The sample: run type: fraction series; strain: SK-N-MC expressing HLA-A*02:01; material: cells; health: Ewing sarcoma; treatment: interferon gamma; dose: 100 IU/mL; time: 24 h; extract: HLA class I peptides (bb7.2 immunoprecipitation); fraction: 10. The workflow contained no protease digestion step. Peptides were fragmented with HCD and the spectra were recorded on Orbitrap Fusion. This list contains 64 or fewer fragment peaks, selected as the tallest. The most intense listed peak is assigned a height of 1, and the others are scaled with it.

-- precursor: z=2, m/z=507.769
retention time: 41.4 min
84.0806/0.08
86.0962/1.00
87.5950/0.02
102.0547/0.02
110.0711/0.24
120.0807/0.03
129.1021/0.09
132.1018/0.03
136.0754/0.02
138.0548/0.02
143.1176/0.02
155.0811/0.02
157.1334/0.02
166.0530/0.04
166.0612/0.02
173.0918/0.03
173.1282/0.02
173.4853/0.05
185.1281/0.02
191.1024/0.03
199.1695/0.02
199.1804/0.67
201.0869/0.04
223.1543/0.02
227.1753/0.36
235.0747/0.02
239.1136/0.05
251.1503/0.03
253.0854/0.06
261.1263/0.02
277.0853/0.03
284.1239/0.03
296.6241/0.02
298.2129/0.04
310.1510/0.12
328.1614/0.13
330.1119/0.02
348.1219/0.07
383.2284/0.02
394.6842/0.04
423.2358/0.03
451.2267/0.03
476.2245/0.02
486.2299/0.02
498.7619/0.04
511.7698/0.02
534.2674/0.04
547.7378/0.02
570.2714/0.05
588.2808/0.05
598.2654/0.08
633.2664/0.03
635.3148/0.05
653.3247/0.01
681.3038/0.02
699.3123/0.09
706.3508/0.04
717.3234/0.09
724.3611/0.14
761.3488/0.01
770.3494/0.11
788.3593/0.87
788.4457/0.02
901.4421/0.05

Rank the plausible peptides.
LIAEM(ox)IHTA, probability 99%

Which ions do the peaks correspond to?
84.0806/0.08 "n/a"
86.0962/1.00 "immonium L/I"
87.5950/0.02 "n/a"
102.0547/0.02 "immonium E"
110.0711/0.24 "immonium H"
120.0807/0.03 "n/a"
129.1021/0.09 "n/a"
132.1018/0.03 "n/a"
136.0754/0.02 "n/a"
138.0548/0.02 "n/a"
143.1176/0.02 "n/a"
155.0811/0.02 "n/a"
157.1334/0.02 "int. IA-28"
166.0530/0.04 "n/a"
166.0612/0.02 "n/a"
173.0918/0.03 "y2-18"
173.1282/0.02 "n/a"
173.4853/0.05 "n/a"
185.1281/0.02 "int. IA"
191.1024/0.03 "y2"
199.1695/0.02 "n/a"
199.1804/0.67 "a2"
201.0869/0.04 "int. AE"
223.1543/0.02 "int. IH-28"
227.1753/0.36 "b2"
235.0747/0.02 "n/a"
239.1136/0.05 "int. HT"
251.1503/0.03 "int. IH"
253.0854/0.06 "n/a"
261.1263/0.02 "int. M(ox)I"
277.0853/0.03 "int. EM(ox)"
284.1239/0.03 "n/a"
296.6241/0.02 "n/a"
298.2129/0.04 "b3"
310.1510/0.12 "y3-18"
328.1614/0.13 "y3"
330.1119/0.02 "int. AEM(ox)-18"
348.1219/0.07 "int. AEM(ox)"
383.2284/0.02 "n/a"
394.6842/0.04 "y7^2"
423.2358/0.03 "y4-18"
451.2267/0.03 "y8^2"
476.2245/0.02 "n/a"
486.2299/0.02 "n/a"
498.7619/0.04 "precursor-18^2"
511.7698/0.02 "n/a"
534.2674/0.04 "n/a"
547.7378/0.02 "n/a"
570.2714/0.05 "y5-18"
588.2808/0.05 "y5"
598.2654/0.08 "n/a"
633.2664/0.03 "n/a"
635.3148/0.05 "n/a"
653.3247/0.01 "y6-64"
681.3038/0.02 "n/a"
699.3123/0.09 "y6-18"
706.3508/0.04 "n/a"
717.3234/0.09 "y6"
724.3611/0.14 "y7-64"
761.3488/0.01 "n/a"
770.3494/0.11 "y7-18"
788.3593/0.87 "y7"
788.4457/0.02 "n/a"
901.4421/0.05 "y8"

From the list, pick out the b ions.
b2 and b3.